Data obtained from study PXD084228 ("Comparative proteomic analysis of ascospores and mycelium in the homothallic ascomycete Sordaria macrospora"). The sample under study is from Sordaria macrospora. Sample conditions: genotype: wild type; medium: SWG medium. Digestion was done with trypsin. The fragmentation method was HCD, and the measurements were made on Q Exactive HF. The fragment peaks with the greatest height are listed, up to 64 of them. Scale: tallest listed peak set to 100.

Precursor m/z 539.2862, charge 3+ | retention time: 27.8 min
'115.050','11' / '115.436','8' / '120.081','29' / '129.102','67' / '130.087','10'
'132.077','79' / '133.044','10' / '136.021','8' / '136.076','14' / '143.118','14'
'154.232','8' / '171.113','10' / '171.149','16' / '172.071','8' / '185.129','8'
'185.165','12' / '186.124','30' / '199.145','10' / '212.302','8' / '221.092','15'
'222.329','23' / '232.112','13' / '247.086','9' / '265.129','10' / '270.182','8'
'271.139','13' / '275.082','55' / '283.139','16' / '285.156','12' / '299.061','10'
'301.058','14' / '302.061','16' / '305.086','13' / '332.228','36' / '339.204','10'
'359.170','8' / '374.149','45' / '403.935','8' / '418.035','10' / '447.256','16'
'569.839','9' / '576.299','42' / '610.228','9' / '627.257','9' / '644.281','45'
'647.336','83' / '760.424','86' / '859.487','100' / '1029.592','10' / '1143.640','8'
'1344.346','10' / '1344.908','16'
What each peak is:
y3+ 332.228
y4+ 447.256
y5+ 576.299
y6+ 647.336
y7+ 760.424
y8+ 859.487
y10+ 1029.592
y11+ 1143.640
b2+ 275.082
b3+ 374.149
b6+ 644.281
y1-H2O+ 129.102
y1-NH3+ 130.087
b6-NH3+ 627.257
a2+ 247.086
int(GI-CO) 143.118
int(GI) 171.113
int(VV-CO) 171.149
int(NG) 172.071
int(LA) 185.129
int(GK) 186.124
int(VV) 199.145
int(GIV) 270.182
int(VNG) 271.139
int(NGI) 285.156
immonium C(cam) 133.044
Matches:
1. NC(cam)VVNGIVLAEDGKK 99%
Molecular formula: C68H118N20O23S; Backbone bonds with an ion: 11 of 14; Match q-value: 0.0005; Species: Sordaria macrospora; Stretches of unproven order: N1-C2, G13-K15